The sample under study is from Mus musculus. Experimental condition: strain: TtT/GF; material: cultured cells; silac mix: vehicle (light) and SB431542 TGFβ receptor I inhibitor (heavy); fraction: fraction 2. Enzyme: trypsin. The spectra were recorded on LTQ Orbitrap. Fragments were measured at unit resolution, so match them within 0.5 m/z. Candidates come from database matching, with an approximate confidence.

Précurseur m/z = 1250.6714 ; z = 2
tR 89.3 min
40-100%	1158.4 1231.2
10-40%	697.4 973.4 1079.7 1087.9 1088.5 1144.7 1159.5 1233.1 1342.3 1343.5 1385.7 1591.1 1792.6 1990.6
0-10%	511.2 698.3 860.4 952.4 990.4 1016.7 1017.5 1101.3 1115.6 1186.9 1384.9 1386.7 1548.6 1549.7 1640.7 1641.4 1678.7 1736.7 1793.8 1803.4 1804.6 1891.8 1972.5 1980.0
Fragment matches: 511.2 is y5 | 697.4 is y7 | 860.4 is y8 | 952.4 is b9 | 973.4 is y9 | 990.4 is y18 2+ | 1087.9 is y20 2+ | 1101.3 is y10 | 1115.6 is b10 | 1144.7 is y21 2+ | 1158.4 is y11 | 1159.5 is y11 M+1 | 1342.3 is b12 | 1343.5 is b12 M+1 | 1385.7 is y13 | 1386.7 is y13 M+1 | 1548.6 is y14 | 1640.7 is b15 | 1792.6 is y16 | 1891.8 is y17
Proposed peptide: VILPVSVDEYQVGQLYSVAEASK[Label:13C(6)] (0.99)
Modified residues: a heavy SILAC label on K23
Molecular formula: C107[13C]6H180N26O37
Theoretical neutral mass: 2499.3204 Da
Precursor error: +3.1 ppm
Matched intensity: 51%
Bonds covered: 13 of 22
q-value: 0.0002
Protein: Phosphatidylinositol transfer protein alpha isoform (Pitpna, P53810)
Taxon: Mus musculus
Neutral mass: 2499.328 Da